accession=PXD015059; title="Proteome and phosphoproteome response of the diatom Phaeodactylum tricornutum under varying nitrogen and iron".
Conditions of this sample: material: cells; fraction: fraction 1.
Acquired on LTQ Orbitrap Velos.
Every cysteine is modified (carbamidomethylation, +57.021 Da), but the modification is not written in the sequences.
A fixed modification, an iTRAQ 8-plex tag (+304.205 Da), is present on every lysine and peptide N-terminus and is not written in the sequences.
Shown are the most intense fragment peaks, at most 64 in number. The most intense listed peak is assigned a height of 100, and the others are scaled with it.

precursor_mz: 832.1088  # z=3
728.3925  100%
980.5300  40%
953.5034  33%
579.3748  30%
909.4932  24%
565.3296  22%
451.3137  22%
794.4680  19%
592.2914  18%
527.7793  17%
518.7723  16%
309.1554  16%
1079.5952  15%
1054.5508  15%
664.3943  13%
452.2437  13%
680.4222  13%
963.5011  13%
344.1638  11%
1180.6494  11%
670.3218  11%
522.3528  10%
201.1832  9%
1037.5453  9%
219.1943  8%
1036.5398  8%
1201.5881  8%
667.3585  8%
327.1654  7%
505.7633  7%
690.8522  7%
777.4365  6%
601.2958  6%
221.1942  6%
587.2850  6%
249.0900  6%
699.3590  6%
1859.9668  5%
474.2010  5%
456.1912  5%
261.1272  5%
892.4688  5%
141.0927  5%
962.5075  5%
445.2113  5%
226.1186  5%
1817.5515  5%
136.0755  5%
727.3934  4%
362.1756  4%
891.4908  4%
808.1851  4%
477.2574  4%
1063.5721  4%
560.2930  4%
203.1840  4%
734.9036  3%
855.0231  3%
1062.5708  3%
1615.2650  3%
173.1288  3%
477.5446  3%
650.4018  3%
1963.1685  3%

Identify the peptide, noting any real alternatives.
1. M(+15.99)IYPQTM(+15.99)LTVADNTGAK [0.99]

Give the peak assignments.
y1 +K = 451.31 | y2 +A = 522.35 | y3 +G = 579.37 | y4 +T = 680.42 | y5 +N = 794.47 | y6 +D = 909.49 | y7 +A = 980.53 | y8 +V = 1079.60 | y9 +T = 1180.65 | b1 +M(+15.99) = 452.24 | b2 +I = 565.33 | b3 +Y = 728.39 | b5 +PQ = 953.50 | b6 +T = 1054.55 | b7 +M(+15.99) = 1201.59 | y5-NH3 = 777.44 | y6-NH3 = 892.47 | y7-NH3 = 963.50 | y8-NH3 = 1062.57 | b3-CH4SO = 664.39 | b6-H2O = 1036.54 | int PQ = 226.12 | int TM(+15.99) = 249.09 | int YP = 261.13 | int PQT-H2O = 309.16 | int PQT = 327.17 | int TM(+15.99)L-H2O = 344.16 | int TM(+15.99)L = 362.18 | int PQTM(+15.99) = 474.20 | int PQTM(+15.99)L = 587.29 | imm. Y = 136.08 | b6-H2O+i = 1037.55 | y8-NH3+i = 1063.57